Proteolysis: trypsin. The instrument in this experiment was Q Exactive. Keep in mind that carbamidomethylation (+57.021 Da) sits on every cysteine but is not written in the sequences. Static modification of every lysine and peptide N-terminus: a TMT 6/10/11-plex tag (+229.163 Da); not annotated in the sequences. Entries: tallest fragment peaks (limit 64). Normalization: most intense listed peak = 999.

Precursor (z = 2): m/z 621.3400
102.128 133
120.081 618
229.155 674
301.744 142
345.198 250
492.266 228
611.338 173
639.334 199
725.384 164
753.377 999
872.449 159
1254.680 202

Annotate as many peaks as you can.
y2 +PL	229.155
b1 +D	345.198
b2 +F	492.266
b3 +F	639.334
b4 +N	753.377
a3	611.338
a4	725.384
immonium F	120.081

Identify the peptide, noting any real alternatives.
DFFNFLPL
Confidence: 99%
Alternatives: none found

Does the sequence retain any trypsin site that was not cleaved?
Count: 0.

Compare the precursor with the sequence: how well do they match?
Using the theoretical m/z of 621.3420, one obtains an error of -3.3 ppm.

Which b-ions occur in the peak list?
b1, b2, b3 and b4.

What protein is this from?
Propionyl-CoA carboxylase beta chain, mitochondrial (pccb, Q6NWC8), residues 289 to 296.